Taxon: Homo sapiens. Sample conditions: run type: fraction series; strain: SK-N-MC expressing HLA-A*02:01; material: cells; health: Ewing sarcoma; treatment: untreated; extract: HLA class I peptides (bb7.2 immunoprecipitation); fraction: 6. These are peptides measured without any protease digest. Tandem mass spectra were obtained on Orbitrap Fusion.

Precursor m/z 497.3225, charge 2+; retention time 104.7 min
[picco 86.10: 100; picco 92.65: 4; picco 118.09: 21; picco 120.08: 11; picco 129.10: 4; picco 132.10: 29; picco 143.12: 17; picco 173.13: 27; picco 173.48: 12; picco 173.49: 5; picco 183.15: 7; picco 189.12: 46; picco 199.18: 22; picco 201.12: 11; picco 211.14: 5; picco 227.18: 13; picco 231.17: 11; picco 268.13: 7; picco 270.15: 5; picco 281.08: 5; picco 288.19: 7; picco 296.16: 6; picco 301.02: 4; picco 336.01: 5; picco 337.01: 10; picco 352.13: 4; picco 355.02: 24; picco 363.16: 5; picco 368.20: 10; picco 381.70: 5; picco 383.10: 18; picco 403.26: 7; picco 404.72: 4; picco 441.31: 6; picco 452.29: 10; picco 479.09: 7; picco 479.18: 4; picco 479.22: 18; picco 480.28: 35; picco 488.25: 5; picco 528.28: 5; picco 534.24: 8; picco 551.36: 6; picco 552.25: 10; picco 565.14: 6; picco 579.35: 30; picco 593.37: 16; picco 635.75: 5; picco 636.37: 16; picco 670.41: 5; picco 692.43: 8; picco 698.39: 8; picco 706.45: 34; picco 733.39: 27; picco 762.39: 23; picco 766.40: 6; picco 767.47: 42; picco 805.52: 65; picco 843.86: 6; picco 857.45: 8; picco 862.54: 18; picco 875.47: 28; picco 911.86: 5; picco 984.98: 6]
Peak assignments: y1 +L 132.10, y2 +G 189.12, y3 +V 288.19, y7 670.41, y8 +P 767.47, b2 +LL 227.18, b6 593.37, b7 +L 706.45, b8 +V 805.52, b9 +G 862.54, a2 199.18, internal-LP-CO 183.15, internal-LP 211.14, internal-PTA 270.15, internal-PPT 296.16, internal-PPTAL 480.28, internal-PPTALV 579.35, imm(L/I) 86.10
Best hit: LLPPTALVGL - almost certain
Mods: none
Explained intensity: 51%
Bonds covered: 6 of 9
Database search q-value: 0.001
Precursor neutral mass: 992.630 Da
Order not shown by the fragments: P4-A6